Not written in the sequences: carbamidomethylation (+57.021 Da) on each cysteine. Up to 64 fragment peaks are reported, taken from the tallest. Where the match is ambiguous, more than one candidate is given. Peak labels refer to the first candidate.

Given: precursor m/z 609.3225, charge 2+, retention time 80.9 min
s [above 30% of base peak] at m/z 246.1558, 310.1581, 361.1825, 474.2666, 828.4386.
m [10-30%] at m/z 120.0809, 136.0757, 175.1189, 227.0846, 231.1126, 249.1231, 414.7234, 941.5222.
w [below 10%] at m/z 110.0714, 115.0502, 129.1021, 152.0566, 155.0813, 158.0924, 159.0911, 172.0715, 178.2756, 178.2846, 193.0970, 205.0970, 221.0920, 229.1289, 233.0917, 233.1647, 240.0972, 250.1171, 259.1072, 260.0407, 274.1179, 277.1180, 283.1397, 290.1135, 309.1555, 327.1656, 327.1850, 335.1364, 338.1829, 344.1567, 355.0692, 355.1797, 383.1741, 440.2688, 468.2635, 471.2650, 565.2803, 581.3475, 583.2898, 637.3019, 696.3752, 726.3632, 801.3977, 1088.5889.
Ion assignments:
y2 246.1558
y5 828.4386
y4 474.2666
y3 361.1825
a2 249.1231
y6 941.5222
imm(F) 120.0809
y1 175.1189
y5^2 414.7234
b2 277.1180
y6^2 471.2650
int LK(+226.08) 468.2635
int K(+226.08)LD 583.2898
b2-18 259.1072
int LK(+226.08)LD 696.3752
int LK(+226.08)-28 440.2688
y2-17 229.1289
y1-17 158.0924
b4-18 726.3632
int LK(+226.08)L 581.3475
y7 1088.5889
y3-17 344.1567
Best match: EFLK(+226.08)LDAR
Conf.: high, 90%
Modifications: biotinylation on K4
Calculated mass: 1216.6274 Da
Error: +2.5 ppm
Matched intensity: 61%
Source protein: Transcriptional regulator ATRX (Atrx, Q61687)
Position in protein: 457-464
Protein's organism: Mus musculus
Precursor neutral mass: 1216.630 Da
Residues the ladder does not order: none

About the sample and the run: The sample was sourced from Mus musculus. Proximity labelling (BioID with BioSITe peptide enrichment) in mouse fibroblasts maps proteins at the nuclear lamina and lamin-associated domains (LADs). Cells expressing BirA-m6A-tracer with DD-Dam-LMNB1 were grown with or without shield-1 ligand, and compared with LAP2β-BioID and BirA-m6A-tracer-only controls. Protease for the digest: trypsin. Instrument and fragmentation method: LTQ Orbitrap, HCD.